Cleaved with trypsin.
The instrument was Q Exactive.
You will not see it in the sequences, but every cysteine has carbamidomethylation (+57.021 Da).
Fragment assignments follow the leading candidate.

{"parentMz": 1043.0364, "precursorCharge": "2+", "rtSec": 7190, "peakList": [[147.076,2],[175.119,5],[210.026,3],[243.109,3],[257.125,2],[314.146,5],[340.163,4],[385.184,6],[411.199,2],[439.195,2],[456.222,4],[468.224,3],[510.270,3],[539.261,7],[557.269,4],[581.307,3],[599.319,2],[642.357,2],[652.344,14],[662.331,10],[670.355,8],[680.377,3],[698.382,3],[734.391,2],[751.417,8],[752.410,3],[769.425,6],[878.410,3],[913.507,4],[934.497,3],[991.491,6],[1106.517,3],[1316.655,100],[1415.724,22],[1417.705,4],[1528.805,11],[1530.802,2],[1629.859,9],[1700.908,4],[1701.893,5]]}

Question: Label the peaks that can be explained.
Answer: y1 at 175.12, internal GGQ at 243.11, b4 at 257.13, internal AGGQ at 314.15, b5 at 385.18, b6-NH3 at 439.20, b6 at 456.22, b7-H2O at 539.26, b7 at 557.27, a8 at 642.36, b8-H2O at 652.34, y6 at 662.33, b8 at 670.36, b9-H2O at 751.42, b9 at 769.43, y8 at 878.41, y9 at 991.49, y10 at 1106.52, y12 at 1316.66, y13 at 1415.72, y14 at 1528.81, y15 at 1629.86, y16 at 1700.91

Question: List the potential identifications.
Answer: AAGGQATLVPLDLTDMAGIDR (prob. 0.99)

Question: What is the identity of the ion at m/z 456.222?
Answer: m/z 456.222 = b6; the first 6 residues (AAGGQA), charge 1+.

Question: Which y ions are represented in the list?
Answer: y1, y6, y8, y9, y10, y12, y13, y14, y15 and y16.